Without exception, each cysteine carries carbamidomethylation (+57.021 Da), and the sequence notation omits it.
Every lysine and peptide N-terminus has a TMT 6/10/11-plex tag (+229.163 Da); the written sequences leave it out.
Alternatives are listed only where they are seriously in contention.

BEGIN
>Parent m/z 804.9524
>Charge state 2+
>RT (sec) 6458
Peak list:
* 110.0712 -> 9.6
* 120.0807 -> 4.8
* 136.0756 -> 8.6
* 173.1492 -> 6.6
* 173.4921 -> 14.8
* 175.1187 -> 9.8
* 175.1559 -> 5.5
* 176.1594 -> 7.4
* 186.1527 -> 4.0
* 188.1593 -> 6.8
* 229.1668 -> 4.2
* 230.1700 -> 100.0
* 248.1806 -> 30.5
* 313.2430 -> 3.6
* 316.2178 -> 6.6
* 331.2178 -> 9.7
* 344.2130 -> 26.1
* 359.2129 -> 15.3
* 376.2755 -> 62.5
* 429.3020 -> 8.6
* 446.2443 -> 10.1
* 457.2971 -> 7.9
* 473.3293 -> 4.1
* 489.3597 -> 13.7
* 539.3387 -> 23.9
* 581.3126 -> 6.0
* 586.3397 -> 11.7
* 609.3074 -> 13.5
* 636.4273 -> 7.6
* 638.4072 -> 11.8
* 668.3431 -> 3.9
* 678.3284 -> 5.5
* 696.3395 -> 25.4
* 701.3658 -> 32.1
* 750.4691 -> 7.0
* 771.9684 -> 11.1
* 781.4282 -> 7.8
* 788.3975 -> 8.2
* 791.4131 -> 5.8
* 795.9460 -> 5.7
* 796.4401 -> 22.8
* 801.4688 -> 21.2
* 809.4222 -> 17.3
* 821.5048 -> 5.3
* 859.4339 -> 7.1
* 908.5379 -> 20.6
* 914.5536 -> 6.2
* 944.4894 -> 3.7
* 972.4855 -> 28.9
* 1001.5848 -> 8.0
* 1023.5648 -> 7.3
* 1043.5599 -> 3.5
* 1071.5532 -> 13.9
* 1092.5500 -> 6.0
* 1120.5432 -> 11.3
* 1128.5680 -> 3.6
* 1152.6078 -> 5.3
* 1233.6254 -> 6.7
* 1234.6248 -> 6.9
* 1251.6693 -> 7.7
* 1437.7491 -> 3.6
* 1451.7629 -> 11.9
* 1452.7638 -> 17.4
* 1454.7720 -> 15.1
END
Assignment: NLEDSANFIK, very high
Chemical formula: C66[13C]8H119N15[15N]2O22
Monoisotopic mass: 1607.8925 Da
Mass error: -1.4 ppm
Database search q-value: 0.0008
Peptide ends: one end was not made by the enzyme
Marked peaks: y1 (376.2755), y2 (489.3597), y3 (636.4273), y4 (750.4691), y5 (821.5048), y6 (908.5379), y7 (1023.5648), y8 (1152.6078), b1 (344.2130), b2 (457.2971), b3 (586.3397), b4 (701.3658), b5 (788.3975), b6 (859.4339), b8 (1120.5432), b9 (1233.6254), a1 (316.2178), a2 (429.3020), a8 (1092.5500), parent-H2O++ (795.9460), parent-NH3++ (796.4401), Imm-F (120.0807), tag ion (230.1700), b9 isotope (1234.6248)

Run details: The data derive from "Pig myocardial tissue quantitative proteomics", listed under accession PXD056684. Sample origin: Sus scrofa domesticus. Recorded for this sample: strain: Large White; material: myocardial tissue. The protein sample was treated with trypsin for digestion. The fragmentation method was HCD, and the measurements were made on Orbitrap Fusion.